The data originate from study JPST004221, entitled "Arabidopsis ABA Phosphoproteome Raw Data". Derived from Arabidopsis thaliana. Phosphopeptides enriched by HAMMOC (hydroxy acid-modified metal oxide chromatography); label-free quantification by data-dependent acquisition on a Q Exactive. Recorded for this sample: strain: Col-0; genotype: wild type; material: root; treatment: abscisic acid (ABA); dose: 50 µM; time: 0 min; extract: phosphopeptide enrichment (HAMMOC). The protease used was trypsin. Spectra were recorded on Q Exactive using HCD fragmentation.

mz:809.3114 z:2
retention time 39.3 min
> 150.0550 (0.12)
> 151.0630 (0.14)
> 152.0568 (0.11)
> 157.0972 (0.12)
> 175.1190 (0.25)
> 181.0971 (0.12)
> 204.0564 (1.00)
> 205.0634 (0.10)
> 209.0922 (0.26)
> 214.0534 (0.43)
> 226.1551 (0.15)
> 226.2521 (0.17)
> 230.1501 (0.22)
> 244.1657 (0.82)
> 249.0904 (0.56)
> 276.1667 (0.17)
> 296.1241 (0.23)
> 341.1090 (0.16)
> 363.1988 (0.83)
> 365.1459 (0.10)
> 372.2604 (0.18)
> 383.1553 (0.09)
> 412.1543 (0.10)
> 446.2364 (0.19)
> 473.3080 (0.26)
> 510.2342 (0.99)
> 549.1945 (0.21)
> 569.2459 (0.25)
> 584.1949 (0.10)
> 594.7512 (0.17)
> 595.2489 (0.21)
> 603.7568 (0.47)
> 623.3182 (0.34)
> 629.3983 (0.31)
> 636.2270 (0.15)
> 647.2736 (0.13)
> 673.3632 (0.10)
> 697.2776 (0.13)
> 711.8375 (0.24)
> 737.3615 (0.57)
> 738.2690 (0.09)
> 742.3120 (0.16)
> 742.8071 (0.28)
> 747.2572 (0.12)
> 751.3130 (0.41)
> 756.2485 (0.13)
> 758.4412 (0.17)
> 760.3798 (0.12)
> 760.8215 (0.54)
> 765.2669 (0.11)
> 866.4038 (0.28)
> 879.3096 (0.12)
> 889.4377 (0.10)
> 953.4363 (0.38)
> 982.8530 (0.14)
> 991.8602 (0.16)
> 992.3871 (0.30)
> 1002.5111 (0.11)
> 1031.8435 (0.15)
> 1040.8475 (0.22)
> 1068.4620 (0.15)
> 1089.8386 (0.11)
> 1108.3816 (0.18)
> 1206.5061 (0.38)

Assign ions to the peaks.
y(1)	175.1190
a(2)	181.0971
b(2)	209.0922
y(2)	276.1667
b(3)	296.1241
y(3)	363.1988
b(4)-H2O	365.1459
b(4)	383.1553
y(4)-CH4SO	446.2364
y(4)	510.2342
y(10)-H3PO4++	569.2459
y(5)	623.3182
y(6)-CH4SO	673.3632
y(6)	737.3615
y(7)	866.4038
y(8)-CH4SO	889.4377
y(8)	953.4363
y(9)	1068.4620
b(10)	1108.3816

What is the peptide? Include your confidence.
[Gln->pyro-Glu]-QPSSS[Phospho]DSENIM[Oxidation]STR
How sure: good

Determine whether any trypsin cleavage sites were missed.
No.